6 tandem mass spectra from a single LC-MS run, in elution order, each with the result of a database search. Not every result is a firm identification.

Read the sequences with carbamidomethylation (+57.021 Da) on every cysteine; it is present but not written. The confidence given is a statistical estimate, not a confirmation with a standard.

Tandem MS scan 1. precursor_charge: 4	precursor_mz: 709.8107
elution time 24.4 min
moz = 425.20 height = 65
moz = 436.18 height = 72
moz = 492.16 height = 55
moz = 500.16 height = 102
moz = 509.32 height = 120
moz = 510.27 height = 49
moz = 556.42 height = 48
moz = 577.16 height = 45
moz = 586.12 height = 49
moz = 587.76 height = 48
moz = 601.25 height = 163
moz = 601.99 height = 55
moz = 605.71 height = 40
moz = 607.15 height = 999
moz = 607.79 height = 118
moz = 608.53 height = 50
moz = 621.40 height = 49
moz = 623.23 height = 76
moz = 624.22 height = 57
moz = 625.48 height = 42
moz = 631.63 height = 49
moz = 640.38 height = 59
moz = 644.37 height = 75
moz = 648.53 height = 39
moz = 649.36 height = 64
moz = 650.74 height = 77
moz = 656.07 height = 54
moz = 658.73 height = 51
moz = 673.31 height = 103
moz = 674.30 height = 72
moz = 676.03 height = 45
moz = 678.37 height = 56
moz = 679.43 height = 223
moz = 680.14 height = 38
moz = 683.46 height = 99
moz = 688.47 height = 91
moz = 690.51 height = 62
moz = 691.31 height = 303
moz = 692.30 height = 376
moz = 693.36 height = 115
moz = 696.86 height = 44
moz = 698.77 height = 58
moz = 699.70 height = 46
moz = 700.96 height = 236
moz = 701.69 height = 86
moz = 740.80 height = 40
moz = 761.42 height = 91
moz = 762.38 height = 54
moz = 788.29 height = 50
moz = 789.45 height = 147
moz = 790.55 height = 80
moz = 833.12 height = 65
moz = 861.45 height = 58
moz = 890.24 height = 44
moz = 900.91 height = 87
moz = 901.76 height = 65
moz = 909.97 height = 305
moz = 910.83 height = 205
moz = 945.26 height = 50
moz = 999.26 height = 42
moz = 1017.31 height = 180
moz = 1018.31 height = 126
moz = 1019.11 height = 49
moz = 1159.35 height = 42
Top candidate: NEHEYDTQPGSGYGGRPQEYGSGHGR with an M+1 precursor - very likely
Cleavages seen: 7 of 25
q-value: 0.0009
Annotated peaks:
moz = 425.20 height = 65 assignment = ?
moz = 436.18 height = 72 assignment = ?
moz = 492.16 height = 55 assignment = b4-H2O
moz = 500.16 height = 102 assignment = ?
moz = 509.32 height = 120 assignment = b8++
moz = 510.27 height = 49 assignment = ?
moz = 556.42 height = 48 assignment = ?
moz = 577.16 height = 45 assignment = ?
moz = 586.12 height = 49 assignment = ?
moz = 587.76 height = 48 assignment = ?
moz = 601.25 height = 163 assignment = ?
moz = 601.99 height = 55 assignment = ?
moz = 605.71 height = 40 assignment = ?
moz = 607.15 height = 999 assignment = y18+++
moz = 607.79 height = 118 assignment = ?
moz = 608.53 height = 50 assignment = ?
moz = 621.40 height = 49 assignment = ?
moz = 623.23 height = 76 assignment = ?
moz = 624.22 height = 57 assignment = ?
moz = 625.48 height = 42 assignment = ?
moz = 631.63 height = 49 assignment = ?
moz = 640.38 height = 59 assignment = ?
moz = 644.37 height = 75 assignment = ?
moz = 648.53 height = 39 assignment = ?
moz = 649.36 height = 64 assignment = ?
moz = 650.74 height = 77 assignment = ?
moz = 656.07 height = 54 assignment = ?
moz = 658.73 height = 51 assignment = ?
moz = 673.31 height = 103 assignment = b5
moz = 674.30 height = 72 assignment = ?
moz = 676.03 height = 45 assignment = ?
moz = 678.37 height = 56 assignment = ?
moz = 679.43 height = 223 assignment = y13++
moz = 680.14 height = 38 assignment = ?
moz = 683.46 height = 99 assignment = y20+++
moz = 688.47 height = 91 assignment = ?
moz = 690.51 height = 62 assignment = ?
moz = 691.31 height = 303 assignment = ?
moz = 692.30 height = 376 assignment = ?
moz = 693.36 height = 115 assignment = ?
moz = 696.86 height = 44 assignment = ?
moz = 698.77 height = 58 assignment = ?
moz = 699.70 height = 46 assignment = ?
moz = 700.96 height = 236 assignment = ?
moz = 701.69 height = 86 assignment = b19+++
moz = 740.80 height = 40 assignment = ?
moz = 761.42 height = 91 assignment = ?
moz = 762.38 height = 54 assignment = ?
moz = 788.29 height = 50 assignment = b6
moz = 789.45 height = 147 assignment = y15++
moz = 790.55 height = 80 assignment = ?
moz = 833.12 height = 65 assignment = y16++
moz = 861.45 height = 58 assignment = ?
moz = 890.24 height = 44 assignment = ?
moz = 900.91 height = 87 assignment = y18-H2O++
moz = 901.76 height = 65 assignment = ?
moz = 909.97 height = 305 assignment = y18++
moz = 910.83 height = 205 assignment = ?
moz = 945.26 height = 50 assignment = ?
moz = 999.26 height = 42 assignment = ?
moz = 1017.31 height = 180 assignment = b8
moz = 1018.31 height = 126 assignment = b8 isotope
moz = 1019.11 height = 49 assignment = ?
moz = 1159.35 height = 42 assignment = ?

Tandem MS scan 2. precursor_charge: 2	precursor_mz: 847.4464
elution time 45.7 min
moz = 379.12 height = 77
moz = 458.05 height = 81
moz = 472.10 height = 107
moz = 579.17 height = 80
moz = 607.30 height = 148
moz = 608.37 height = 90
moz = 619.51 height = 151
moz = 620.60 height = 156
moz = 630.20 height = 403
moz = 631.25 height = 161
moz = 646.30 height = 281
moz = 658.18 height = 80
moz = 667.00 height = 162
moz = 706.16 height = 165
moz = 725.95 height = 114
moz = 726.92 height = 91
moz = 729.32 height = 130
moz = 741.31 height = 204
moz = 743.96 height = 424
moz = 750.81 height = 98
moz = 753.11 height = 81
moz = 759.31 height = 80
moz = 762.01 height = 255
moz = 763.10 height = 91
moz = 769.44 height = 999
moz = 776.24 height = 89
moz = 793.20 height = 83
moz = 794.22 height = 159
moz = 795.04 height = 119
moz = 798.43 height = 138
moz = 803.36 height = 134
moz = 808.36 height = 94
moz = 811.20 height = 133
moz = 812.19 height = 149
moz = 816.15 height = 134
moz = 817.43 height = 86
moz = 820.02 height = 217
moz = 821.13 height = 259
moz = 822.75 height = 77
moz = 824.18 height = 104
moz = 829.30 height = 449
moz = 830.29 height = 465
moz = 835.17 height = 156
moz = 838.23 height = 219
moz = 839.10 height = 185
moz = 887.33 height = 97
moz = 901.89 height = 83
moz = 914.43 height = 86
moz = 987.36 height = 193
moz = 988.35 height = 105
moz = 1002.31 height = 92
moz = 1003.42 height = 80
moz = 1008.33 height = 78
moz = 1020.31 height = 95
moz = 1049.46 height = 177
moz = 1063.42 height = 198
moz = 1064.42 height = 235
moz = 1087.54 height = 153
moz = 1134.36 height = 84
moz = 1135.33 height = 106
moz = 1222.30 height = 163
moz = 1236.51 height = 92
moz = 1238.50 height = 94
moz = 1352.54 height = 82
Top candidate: LGHADLVEEVPLGESK with an M+1 precursor - likely
Annotated peaks:
moz = 379.12 height = 77 assignment = b4
moz = 458.05 height = 81 assignment = ?
moz = 472.10 height = 107 assignment = ?
moz = 579.17 height = 80 assignment = a6
moz = 607.30 height = 148 assignment = b6
moz = 608.37 height = 90 assignment = ?
moz = 619.51 height = 151 assignment = ?
moz = 620.60 height = 156 assignment = ?
moz = 630.20 height = 403 assignment = y6
moz = 631.25 height = 161 assignment = y6 isotope
moz = 646.30 height = 281 assignment = ?
moz = 658.18 height = 80 assignment = ?
moz = 667.00 height = 162 assignment = ?
moz = 706.16 height = 165 assignment = b7
moz = 725.95 height = 114 assignment = ?
moz = 726.92 height = 91 assignment = ?
moz = 729.32 height = 130 assignment = y7
moz = 741.31 height = 204 assignment = ?
moz = 743.96 height = 424 assignment = ?
moz = 750.81 height = 98 assignment = ?
moz = 753.11 height = 81 assignment = ?
moz = 759.31 height = 80 assignment = ?
moz = 762.01 height = 255 assignment = y14++
moz = 763.10 height = 91 assignment = ?
moz = 769.44 height = 999 assignment = ?
moz = 776.24 height = 89 assignment = ?
moz = 793.20 height = 83 assignment = ?
moz = 794.22 height = 159 assignment = ?
moz = 795.04 height = 119 assignment = ?
moz = 798.43 height = 138 assignment = ?
moz = 803.36 height = 134 assignment = ?
moz = 808.36 height = 94 assignment = ?
moz = 811.20 height = 133 assignment = ?
moz = 812.19 height = 149 assignment = ?
moz = 816.15 height = 134 assignment = ?
moz = 817.43 height = 86 assignment = ?
moz = 820.02 height = 217 assignment = ?
moz = 821.13 height = 259 assignment = ?
moz = 822.75 height = 77 assignment = ?
moz = 824.18 height = 104 assignment = ?
moz = 829.30 height = 449 assignment = ?
moz = 830.29 height = 465 assignment = ?
moz = 835.17 height = 156 assignment = ?
moz = 838.23 height = 219 assignment = ?
moz = 839.10 height = 185 assignment = ?
moz = 887.33 height = 97 assignment = ?
moz = 901.89 height = 83 assignment = ?
moz = 914.43 height = 86 assignment = ?
moz = 987.36 height = 193 assignment = y9
moz = 988.35 height = 105 assignment = y9 isotope
moz = 1002.31 height = 92 assignment = ?
moz = 1003.42 height = 80 assignment = ?
moz = 1008.33 height = 78 assignment = ?
moz = 1020.31 height = 95 assignment = ?
moz = 1049.46 height = 177 assignment = ?
moz = 1063.42 height = 198 assignment = b10
moz = 1064.42 height = 235 assignment = ?
moz = 1087.54 height = 153 assignment = ?
moz = 1134.36 height = 84 assignment = ?
moz = 1135.33 height = 106 assignment = ?
moz = 1222.30 height = 163 assignment = ?
moz = 1236.51 height = 92 assignment = ?
moz = 1238.50 height = 94 assignment = ?
moz = 1352.54 height = 82 assignment = ?

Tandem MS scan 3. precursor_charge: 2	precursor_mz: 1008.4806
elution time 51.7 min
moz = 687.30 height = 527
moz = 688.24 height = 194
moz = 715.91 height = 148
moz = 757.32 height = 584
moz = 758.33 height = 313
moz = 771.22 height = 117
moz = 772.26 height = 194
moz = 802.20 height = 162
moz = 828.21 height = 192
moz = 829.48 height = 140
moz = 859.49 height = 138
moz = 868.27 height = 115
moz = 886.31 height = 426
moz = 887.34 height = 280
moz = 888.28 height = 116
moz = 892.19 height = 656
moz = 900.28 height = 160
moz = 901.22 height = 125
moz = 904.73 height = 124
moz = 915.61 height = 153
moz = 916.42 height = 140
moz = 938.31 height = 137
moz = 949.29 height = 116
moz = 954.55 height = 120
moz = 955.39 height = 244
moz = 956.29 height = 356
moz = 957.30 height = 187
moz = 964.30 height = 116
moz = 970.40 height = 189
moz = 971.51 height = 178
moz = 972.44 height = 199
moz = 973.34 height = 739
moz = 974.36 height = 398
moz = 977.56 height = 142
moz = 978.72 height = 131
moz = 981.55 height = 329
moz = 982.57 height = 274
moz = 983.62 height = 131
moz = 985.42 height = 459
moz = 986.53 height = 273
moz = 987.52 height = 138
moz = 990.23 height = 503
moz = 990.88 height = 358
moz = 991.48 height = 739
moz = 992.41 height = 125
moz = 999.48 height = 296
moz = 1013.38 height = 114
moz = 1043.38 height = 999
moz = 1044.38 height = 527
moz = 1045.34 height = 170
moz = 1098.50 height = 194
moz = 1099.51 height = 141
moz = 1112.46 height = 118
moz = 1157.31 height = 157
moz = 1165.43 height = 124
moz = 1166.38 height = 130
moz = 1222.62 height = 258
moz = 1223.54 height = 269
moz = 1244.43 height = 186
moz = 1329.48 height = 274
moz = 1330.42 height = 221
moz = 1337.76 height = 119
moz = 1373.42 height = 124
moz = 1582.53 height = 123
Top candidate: Q[Deamidated]GPGTFEAEIVEPAEAGGQK - likely
Annotated peaks:
moz = 687.30 height = 527 assignment = ?
moz = 688.24 height = 194 assignment = ?
moz = 715.91 height = 148 assignment = ?
moz = 757.32 height = 584 assignment = y8
moz = 758.33 height = 313 assignment = y8 isotope
moz = 771.22 height = 117 assignment = b8-H2O
moz = 772.26 height = 194 assignment = b8-NH3
moz = 802.20 height = 162 assignment = ?
moz = 828.21 height = 192 assignment = ?
moz = 829.48 height = 140 assignment = ?
moz = 859.49 height = 138 assignment = ?
moz = 868.27 height = 115 assignment = y9-H2O
moz = 886.31 height = 426 assignment = y9
moz = 887.34 height = 280 assignment = y9 isotope
moz = 888.28 height = 116 assignment = ?
moz = 892.19 height = 656 assignment = ?
moz = 900.28 height = 160 assignment = b9-H2O
moz = 901.22 height = 125 assignment = ?
moz = 904.73 height = 124 assignment = ?
moz = 915.61 height = 153 assignment = y18++
moz = 916.42 height = 140 assignment = ?
moz = 938.31 height = 137 assignment = ?
moz = 949.29 height = 116 assignment = ?
moz = 954.55 height = 120 assignment = ?
moz = 955.39 height = 244 assignment = ?
moz = 956.29 height = 356 assignment = ?
moz = 957.30 height = 187 assignment = ?
moz = 964.30 height = 116 assignment = ?
moz = 970.40 height = 189 assignment = ?
moz = 971.51 height = 178 assignment = ?
moz = 972.44 height = 199 assignment = ?
moz = 973.34 height = 739 assignment = ?
moz = 974.36 height = 398 assignment = ?
moz = 977.56 height = 142 assignment = ?
moz = 978.72 height = 131 assignment = ?
moz = 981.55 height = 329 assignment = ?
moz = 982.57 height = 274 assignment = ?
moz = 983.62 height = 131 assignment = ?
moz = 985.42 height = 459 assignment = y10
moz = 986.53 height = 273 assignment = y10 isotope
moz = 987.52 height = 138 assignment = ?
moz = 990.23 height = 503 assignment = ?
moz = 990.88 height = 358 assignment = ?
moz = 991.48 height = 739 assignment = ?
moz = 992.41 height = 125 assignment = ?
moz = 999.48 height = 296 assignment = precursor-H2O++
moz = 1013.38 height = 114 assignment = b10-H2O
moz = 1043.38 height = 999 assignment = ?
moz = 1044.38 height = 527 assignment = ?
moz = 1045.34 height = 170 assignment = ?
moz = 1098.50 height = 194 assignment = y11
moz = 1099.51 height = 141 assignment = y11 isotope
moz = 1112.46 height = 118 assignment = b11-H2O
moz = 1157.31 height = 157 assignment = ?
moz = 1165.43 height = 124 assignment = ?
moz = 1166.38 height = 130 assignment = ?
moz = 1222.62 height = 258 assignment = ?
moz = 1223.54 height = 269 assignment = ?
moz = 1244.43 height = 186 assignment = ?
moz = 1329.48 height = 274 assignment = ?
moz = 1330.42 height = 221 assignment = ?
moz = 1337.76 height = 119 assignment = ?
moz = 1373.42 height = 124 assignment = ?
moz = 1582.53 height = 123 assignment = ?

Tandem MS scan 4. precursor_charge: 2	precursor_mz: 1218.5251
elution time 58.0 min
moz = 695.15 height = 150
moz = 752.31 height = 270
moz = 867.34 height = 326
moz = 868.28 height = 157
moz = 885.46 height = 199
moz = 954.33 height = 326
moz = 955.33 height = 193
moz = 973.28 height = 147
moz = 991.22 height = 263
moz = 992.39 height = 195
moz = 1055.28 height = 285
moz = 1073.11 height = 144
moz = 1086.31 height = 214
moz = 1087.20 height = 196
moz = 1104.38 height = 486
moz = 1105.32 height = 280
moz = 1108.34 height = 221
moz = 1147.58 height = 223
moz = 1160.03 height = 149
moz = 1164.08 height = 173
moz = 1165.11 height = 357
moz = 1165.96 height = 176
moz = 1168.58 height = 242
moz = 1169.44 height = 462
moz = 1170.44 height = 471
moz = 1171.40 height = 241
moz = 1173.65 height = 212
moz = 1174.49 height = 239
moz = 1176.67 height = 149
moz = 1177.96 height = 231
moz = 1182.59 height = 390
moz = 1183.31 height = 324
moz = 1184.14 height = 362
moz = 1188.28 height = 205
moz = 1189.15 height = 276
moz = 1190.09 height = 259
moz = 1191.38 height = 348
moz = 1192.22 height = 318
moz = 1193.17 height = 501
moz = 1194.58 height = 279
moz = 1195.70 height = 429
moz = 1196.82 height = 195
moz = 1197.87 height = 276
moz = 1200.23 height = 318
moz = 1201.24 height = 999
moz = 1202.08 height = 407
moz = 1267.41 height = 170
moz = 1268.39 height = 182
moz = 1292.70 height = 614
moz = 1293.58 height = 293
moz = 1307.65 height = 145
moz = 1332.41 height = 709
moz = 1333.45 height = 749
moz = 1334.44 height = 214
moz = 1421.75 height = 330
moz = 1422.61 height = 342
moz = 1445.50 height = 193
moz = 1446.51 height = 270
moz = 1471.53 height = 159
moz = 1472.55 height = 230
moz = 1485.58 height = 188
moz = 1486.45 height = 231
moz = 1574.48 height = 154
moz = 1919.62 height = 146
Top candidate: SAEMVTDEGAIYNTSN[Deamidated]GGYNWR - very likely
Error: +0.9 ppm
Cleavages seen: 8 of 21
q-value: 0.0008
Annotated peaks:
moz = 695.15 height = 150 assignment = y5
moz = 752.31 height = 270 assignment = y6
moz = 867.34 height = 326 assignment = y7
moz = 868.28 height = 157 assignment = y7 isotope
moz = 885.46 height = 199 assignment = ?
moz = 954.33 height = 326 assignment = y8
moz = 955.33 height = 193 assignment = y8 isotope
moz = 973.28 height = 147 assignment = b10-H2O
moz = 991.22 height = 263 assignment = b10
moz = 992.39 height = 195 assignment = b10 isotope
moz = 1055.28 height = 285 assignment = y9
moz = 1073.11 height = 144 assignment = ?
moz = 1086.31 height = 214 assignment = b11-H2O
moz = 1087.20 height = 196 assignment = ?
moz = 1104.38 height = 486 assignment = b11
moz = 1105.32 height = 280 assignment = b11 isotope
moz = 1108.34 height = 221 assignment = ?
moz = 1147.58 height = 223 assignment = ?
moz = 1160.03 height = 149 assignment = ?
moz = 1164.08 height = 173 assignment = ?
moz = 1165.11 height = 357 assignment = ?
moz = 1165.96 height = 176 assignment = ?
moz = 1168.58 height = 242 assignment = ?
moz = 1169.44 height = 462 assignment = y10
moz = 1170.44 height = 471 assignment = ?
moz = 1171.40 height = 241 assignment = ?
moz = 1173.65 height = 212 assignment = ?
moz = 1174.49 height = 239 assignment = ?
moz = 1176.67 height = 149 assignment = ?
moz = 1177.96 height = 231 assignment = ?
moz = 1182.59 height = 390 assignment = ?
moz = 1183.31 height = 324 assignment = ?
moz = 1184.14 height = 362 assignment = ?
moz = 1188.28 height = 205 assignment = ?
moz = 1189.15 height = 276 assignment = ?
moz = 1190.09 height = 259 assignment = ?
moz = 1191.38 height = 348 assignment = ?
moz = 1192.22 height = 318 assignment = ?
moz = 1193.17 height = 501 assignment = ?
moz = 1194.58 height = 279 assignment = ?
moz = 1195.70 height = 429 assignment = ?
moz = 1196.82 height = 195 assignment = ?
moz = 1197.87 height = 276 assignment = ?
moz = 1200.23 height = 318 assignment = ?
moz = 1201.24 height = 999 assignment = ?
moz = 1202.08 height = 407 assignment = ?
moz = 1267.41 height = 170 assignment = b12
moz = 1268.39 height = 182 assignment = ?
moz = 1292.70 height = 614 assignment = ?
moz = 1293.58 height = 293 assignment = ?
moz = 1307.65 height = 145 assignment = ?
moz = 1332.41 height = 709 assignment = y11
moz = 1333.45 height = 749 assignment = ?
moz = 1334.44 height = 214 assignment = ?
moz = 1421.75 height = 330 assignment = ?
moz = 1422.61 height = 342 assignment = ?
moz = 1445.50 height = 193 assignment = y12
moz = 1446.51 height = 270 assignment = ?
moz = 1471.53 height = 159 assignment = ?
moz = 1472.55 height = 230 assignment = ?
moz = 1485.58 height = 188 assignment = ?
moz = 1486.45 height = 231 assignment = ?
moz = 1574.48 height = 154 assignment = ?
moz = 1919.62 height = 146 assignment = ?

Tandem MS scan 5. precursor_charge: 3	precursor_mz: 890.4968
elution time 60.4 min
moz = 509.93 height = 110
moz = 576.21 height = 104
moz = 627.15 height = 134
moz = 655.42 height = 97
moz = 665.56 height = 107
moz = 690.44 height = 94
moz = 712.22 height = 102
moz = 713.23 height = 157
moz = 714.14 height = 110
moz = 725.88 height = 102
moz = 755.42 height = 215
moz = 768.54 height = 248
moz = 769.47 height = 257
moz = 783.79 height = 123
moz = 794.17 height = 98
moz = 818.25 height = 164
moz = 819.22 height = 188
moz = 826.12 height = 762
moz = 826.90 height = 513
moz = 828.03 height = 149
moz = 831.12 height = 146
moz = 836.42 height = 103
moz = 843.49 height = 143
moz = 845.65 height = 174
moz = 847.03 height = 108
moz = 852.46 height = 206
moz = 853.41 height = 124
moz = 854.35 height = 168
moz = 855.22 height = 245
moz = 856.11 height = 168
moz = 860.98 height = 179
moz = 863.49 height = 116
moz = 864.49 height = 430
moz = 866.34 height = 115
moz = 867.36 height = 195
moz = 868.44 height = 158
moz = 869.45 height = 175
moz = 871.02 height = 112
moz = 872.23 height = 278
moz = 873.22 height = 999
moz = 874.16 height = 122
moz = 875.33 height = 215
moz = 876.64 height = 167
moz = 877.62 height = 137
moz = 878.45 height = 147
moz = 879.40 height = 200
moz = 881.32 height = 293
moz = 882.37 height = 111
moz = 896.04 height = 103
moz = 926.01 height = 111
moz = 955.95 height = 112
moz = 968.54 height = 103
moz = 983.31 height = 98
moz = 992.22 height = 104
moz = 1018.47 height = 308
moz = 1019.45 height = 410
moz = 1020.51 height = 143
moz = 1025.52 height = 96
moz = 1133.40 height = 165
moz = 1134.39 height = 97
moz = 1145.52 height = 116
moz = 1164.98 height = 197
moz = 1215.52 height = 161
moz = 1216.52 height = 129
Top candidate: AVEKPIYNHVTGLLDPPELIQPPK with an M+1 precursor - likely
Annotated peaks:
moz = 509.93 height = 110 assignment = ?
moz = 576.21 height = 104 assignment = ?
moz = 627.15 height = 134 assignment = ?
moz = 655.42 height = 97 assignment = b12++
moz = 665.56 height = 107 assignment = ?
moz = 690.44 height = 94 assignment = ?
moz = 712.22 height = 102 assignment = b13++
moz = 713.23 height = 157 assignment = ?
moz = 714.14 height = 110 assignment = ?
moz = 725.88 height = 102 assignment = ?
moz = 755.42 height = 215 assignment = ?
moz = 768.54 height = 248 assignment = b14++
moz = 769.47 height = 257 assignment = ?
moz = 783.79 height = 123 assignment = ?
moz = 794.17 height = 98 assignment = ?
moz = 818.25 height = 164 assignment = ?
moz = 819.22 height = 188 assignment = ?
moz = 826.12 height = 762 assignment = b15++
moz = 826.90 height = 513 assignment = ?
moz = 828.03 height = 149 assignment = ?
moz = 831.12 height = 146 assignment = ?
moz = 836.42 height = 103 assignment = ?
moz = 843.49 height = 143 assignment = ?
moz = 845.65 height = 174 assignment = ?
moz = 847.03 height = 108 assignment = ?
moz = 852.46 height = 206 assignment = ?
moz = 853.41 height = 124 assignment = ?
moz = 854.35 height = 168 assignment = ?
moz = 855.22 height = 245 assignment = ?
moz = 856.11 height = 168 assignment = ?
moz = 860.98 height = 179 assignment = ?
moz = 863.49 height = 116 assignment = ?
moz = 864.49 height = 430 assignment = ?
moz = 866.34 height = 115 assignment = ?
moz = 867.36 height = 195 assignment = ?
moz = 868.44 height = 158 assignment = ?
moz = 869.45 height = 175 assignment = ?
moz = 871.02 height = 112 assignment = ?
moz = 872.23 height = 278 assignment = ?
moz = 873.22 height = 999 assignment = ?
moz = 874.16 height = 122 assignment = ?
moz = 875.33 height = 215 assignment = ?
moz = 876.64 height = 167 assignment = ?
moz = 877.62 height = 137 assignment = ?
moz = 878.45 height = 147 assignment = ?
moz = 879.40 height = 200 assignment = ?
moz = 881.32 height = 293 assignment = ?
moz = 882.37 height = 111 assignment = ?
moz = 896.04 height = 103 assignment = ?
moz = 926.01 height = 111 assignment = ?
moz = 955.95 height = 112 assignment = ?
moz = 968.54 height = 103 assignment = ?
moz = 983.31 height = 98 assignment = ?
moz = 992.22 height = 104 assignment = ?
moz = 1018.47 height = 308 assignment = y9
moz = 1019.45 height = 410 assignment = ?
moz = 1020.51 height = 143 assignment = ?
moz = 1025.52 height = 96 assignment = ?
moz = 1133.40 height = 165 assignment = ?
moz = 1134.39 height = 97 assignment = ?
moz = 1145.52 height = 116 assignment = ?
moz = 1164.98 height = 197 assignment = b21++
moz = 1215.52 height = 161 assignment = ?
moz = 1216.52 height = 129 assignment = ?

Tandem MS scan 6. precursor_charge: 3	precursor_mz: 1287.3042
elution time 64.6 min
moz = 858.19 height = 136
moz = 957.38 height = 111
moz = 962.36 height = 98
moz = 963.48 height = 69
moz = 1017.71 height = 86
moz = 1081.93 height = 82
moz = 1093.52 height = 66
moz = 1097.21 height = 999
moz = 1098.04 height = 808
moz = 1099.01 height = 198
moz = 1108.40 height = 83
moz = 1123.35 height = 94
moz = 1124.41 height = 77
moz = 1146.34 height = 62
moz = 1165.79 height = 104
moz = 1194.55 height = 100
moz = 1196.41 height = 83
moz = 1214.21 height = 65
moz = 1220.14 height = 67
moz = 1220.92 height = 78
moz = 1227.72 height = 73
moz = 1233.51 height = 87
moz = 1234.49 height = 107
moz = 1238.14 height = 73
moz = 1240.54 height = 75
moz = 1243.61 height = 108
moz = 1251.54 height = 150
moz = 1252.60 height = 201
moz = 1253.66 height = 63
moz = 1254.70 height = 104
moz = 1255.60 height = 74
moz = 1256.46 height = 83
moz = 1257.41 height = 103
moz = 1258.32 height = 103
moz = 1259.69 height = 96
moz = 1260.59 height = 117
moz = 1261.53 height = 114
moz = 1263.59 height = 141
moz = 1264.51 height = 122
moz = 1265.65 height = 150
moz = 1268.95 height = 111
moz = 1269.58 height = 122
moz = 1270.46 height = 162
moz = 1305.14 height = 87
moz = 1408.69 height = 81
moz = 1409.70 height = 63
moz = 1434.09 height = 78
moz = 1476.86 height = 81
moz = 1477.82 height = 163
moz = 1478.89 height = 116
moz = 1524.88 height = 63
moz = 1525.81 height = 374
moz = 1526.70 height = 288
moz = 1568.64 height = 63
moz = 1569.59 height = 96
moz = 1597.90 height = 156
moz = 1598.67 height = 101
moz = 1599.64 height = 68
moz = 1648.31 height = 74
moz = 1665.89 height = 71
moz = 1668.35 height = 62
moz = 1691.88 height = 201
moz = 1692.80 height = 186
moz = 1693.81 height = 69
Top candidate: EAYISTGSPSGSITTDEKPSIEGQ[Deamidated]EVAQTTFTDGIIK with an M+1 precursor - toss-up; EAYISTGSPSGSITTDEKPSIEGQEVAQ[Deamidated]TTFTDGIIK with an M+1 precursor - long shot
Annotated peaks (top candidate):
moz = 858.19 height = 136 assignment = ?
moz = 957.38 height = 111 assignment = ?
moz = 962.36 height = 98 assignment = ?
moz = 963.48 height = 69 assignment = ?
moz = 1017.71 height = 86 assignment = ?
moz = 1081.93 height = 82 assignment = y20++
moz = 1093.52 height = 66 assignment = ?
moz = 1097.21 height = 999 assignment = ?
moz = 1098.04 height = 808 assignment = ?
moz = 1099.01 height = 198 assignment = ?
moz = 1108.40 height = 83 assignment = ?
moz = 1123.35 height = 94 assignment = ?
moz = 1124.41 height = 77 assignment = ?
moz = 1146.34 height = 62 assignment = ?
moz = 1165.79 height = 104 assignment = ?
moz = 1194.55 height = 100 assignment = y11
moz = 1196.41 height = 83 assignment = ?
moz = 1214.21 height = 65 assignment = ?
moz = 1220.14 height = 67 assignment = ?
moz = 1220.92 height = 78 assignment = ?
moz = 1227.72 height = 73 assignment = ?
moz = 1233.51 height = 87 assignment = ?
moz = 1234.49 height = 107 assignment = ?
moz = 1238.14 height = 73 assignment = ?
moz = 1240.54 height = 75 assignment = ?
moz = 1243.61 height = 108 assignment = ?
moz = 1251.54 height = 150 assignment = ?
moz = 1252.60 height = 201 assignment = ?
moz = 1253.66 height = 63 assignment = ?
moz = 1254.70 height = 104 assignment = y23++
moz = 1255.60 height = 74 assignment = ?
moz = 1256.46 height = 83 assignment = ?
moz = 1257.41 height = 103 assignment = ?
moz = 1258.32 height = 103 assignment = ?
moz = 1259.69 height = 96 assignment = ?
moz = 1260.59 height = 117 assignment = ?
moz = 1261.53 height = 114 assignment = ?
moz = 1263.59 height = 141 assignment = ?
moz = 1264.51 height = 122 assignment = ?
moz = 1265.65 height = 150 assignment = ?
moz = 1268.95 height = 111 assignment = ?
moz = 1269.58 height = 122 assignment = ?
moz = 1270.46 height = 162 assignment = ?
moz = 1305.14 height = 87 assignment = y24++
moz = 1408.69 height = 81 assignment = ?
moz = 1409.70 height = 63 assignment = ?
moz = 1434.09 height = 78 assignment = ?
moz = 1476.86 height = 81 assignment = ?
moz = 1477.82 height = 163 assignment = ?
moz = 1478.89 height = 116 assignment = ?
moz = 1524.88 height = 63 assignment = b30-H2O++
moz = 1525.81 height = 374 assignment = y29++
moz = 1526.70 height = 288 assignment = ?
moz = 1568.64 height = 63 assignment = ?
moz = 1569.59 height = 96 assignment = y30++
moz = 1597.90 height = 156 assignment = y31++
moz = 1598.67 height = 101 assignment = ?
moz = 1599.64 height = 68 assignment = ?
moz = 1648.31 height = 74 assignment = y32++
moz = 1665.89 height = 71 assignment = ?
moz = 1668.35 height = 62 assignment = ?
moz = 1691.88 height = 201 assignment = y33++
moz = 1692.80 height = 186 assignment = ?
moz = 1693.81 height = 69 assignment = ?

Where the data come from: Enzyme used for proteolysis: trypsin. Fragmentation was done with CID. Fragment masses are of low resolution, good to about 0.5 m/z.